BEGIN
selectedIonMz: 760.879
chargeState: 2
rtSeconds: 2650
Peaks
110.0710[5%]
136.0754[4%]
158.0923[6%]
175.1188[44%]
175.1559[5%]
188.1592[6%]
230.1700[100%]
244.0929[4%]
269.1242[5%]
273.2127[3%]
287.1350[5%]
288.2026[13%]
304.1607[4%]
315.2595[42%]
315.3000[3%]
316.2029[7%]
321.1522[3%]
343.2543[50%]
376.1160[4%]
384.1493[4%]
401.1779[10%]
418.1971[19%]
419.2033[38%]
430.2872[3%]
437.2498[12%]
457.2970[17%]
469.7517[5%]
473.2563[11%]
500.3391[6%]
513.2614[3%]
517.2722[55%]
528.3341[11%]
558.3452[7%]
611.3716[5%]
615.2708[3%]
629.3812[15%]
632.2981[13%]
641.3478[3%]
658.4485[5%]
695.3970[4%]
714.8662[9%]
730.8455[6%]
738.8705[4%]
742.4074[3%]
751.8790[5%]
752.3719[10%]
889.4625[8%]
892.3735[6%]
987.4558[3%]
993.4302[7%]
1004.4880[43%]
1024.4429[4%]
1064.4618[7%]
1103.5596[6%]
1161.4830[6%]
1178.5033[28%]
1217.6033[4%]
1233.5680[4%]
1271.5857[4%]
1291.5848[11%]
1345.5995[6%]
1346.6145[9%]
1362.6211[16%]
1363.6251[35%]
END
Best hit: [TMT6plex]-INATMEDVNER
Probability: 99%
Could also be: none
Intensity explained: 66%
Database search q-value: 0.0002
Stretches of unproven order: M5-E6
Marked peaks: y1-17 (158.0923) | y1 (175.1188) | intact tag (230.1700) | int(NE) (244.0929) | y2-17 (287.1350) | y2 (304.1607) | a1 (315.2595) | b1 (343.2543) | int(MED) (376.1160) | y3-17 (401.1779) | b2 (457.2970) | a3 (500.3391) | y4 (517.2722) | b3 (528.3341) | b4-18 (611.3716) | y5-17 (615.2708) | b4 (629.3812) | y5 (632.2981) | b5-18 (742.4074) | precursor-18(2+) (751.8790) | precursor-17(2+) (752.3719) | b6 (889.4625) | y7 (892.3735) | b7-17 (987.4558) | y8 (993.4302) | b7 (1004.4880) | y9 (1064.4618) | b8 (1103.5596) | y10-17 (1161.4830) | y10 (1178.5033) | b9 (1217.6033)

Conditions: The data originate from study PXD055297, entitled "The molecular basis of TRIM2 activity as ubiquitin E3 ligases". The study covers Homo sapiens and Mus musculus. Sample conditions: method: TMT isobaric labelling, high pH reversed-phase fractionation, nanoLC-MS/MS DDA; fraction: fraction 7. Proteolysis was carried out with trypsin. Ions fragmented via HCD.